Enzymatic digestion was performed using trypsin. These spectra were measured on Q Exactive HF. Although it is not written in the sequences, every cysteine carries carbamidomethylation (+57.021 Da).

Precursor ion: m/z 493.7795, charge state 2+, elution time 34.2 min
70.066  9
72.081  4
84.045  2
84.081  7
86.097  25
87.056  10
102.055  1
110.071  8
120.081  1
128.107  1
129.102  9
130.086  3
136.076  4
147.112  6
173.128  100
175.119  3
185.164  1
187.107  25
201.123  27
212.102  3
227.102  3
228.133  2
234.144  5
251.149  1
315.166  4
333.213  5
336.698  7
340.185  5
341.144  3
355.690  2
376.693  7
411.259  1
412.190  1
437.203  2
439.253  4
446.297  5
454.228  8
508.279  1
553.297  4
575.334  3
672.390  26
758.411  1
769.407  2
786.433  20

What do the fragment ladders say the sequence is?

Since the precursor at m/z 493.7795 has charge 2+, its neutral mass is 985.544 Da.

y series, read from the C-terminus, starting from water plus a proton (19.018):
y1 147.112: +128.094 = K
y2 234.144: +87.032 = S
y3 333.213: +99.069 = V
y4 446.297: +113.084 = L/I
y5 575.334: +129.037 = E
y6 672.390: +97.056 = P
y7 786.433: +114.043 = N
Interval from the last y ion to the full peptide (MH+): 200.12 = a gap, perhaps L/I + S, or T + V

Take a proton (1.007) as the start and read the b series from the N-terminus:
b2 201.123: +200.116 = a gap, perhaps L/I + S, or T + V
b3 315.166: +114.043 = N

These singly charged ions give only part of the sequence: [200.116 Da]NPELVSK. L = Leu or Ile.

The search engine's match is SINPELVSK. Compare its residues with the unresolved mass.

200.116 = SI (calculated 200.116)
Calculated mass 985.544 Da; observed 985.544 Da.

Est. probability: 0.99
Marked peaks:
70.066	immonium P
72.081	immonium V
84.045	immonium E-H2O
84.081	immonium K-NH3
86.097	immonium L/I
87.056	immonium N
102.055	immonium E
129.102	y1-H2O
130.086	y1-NH3
147.112	y1
173.128	a2
187.107	internal VS
201.123	b2
212.102	internal NP
227.102	internal PE
228.133	internal IN
234.144	y2
315.166	b3
333.213	y3
336.698	y6^2
340.185	internal PEL
341.144	internal NPE
439.253	internal PELV
446.297	y4
454.228	internal INPE
575.334	y5
672.390	y6
769.407	y7-NH3
786.433	y7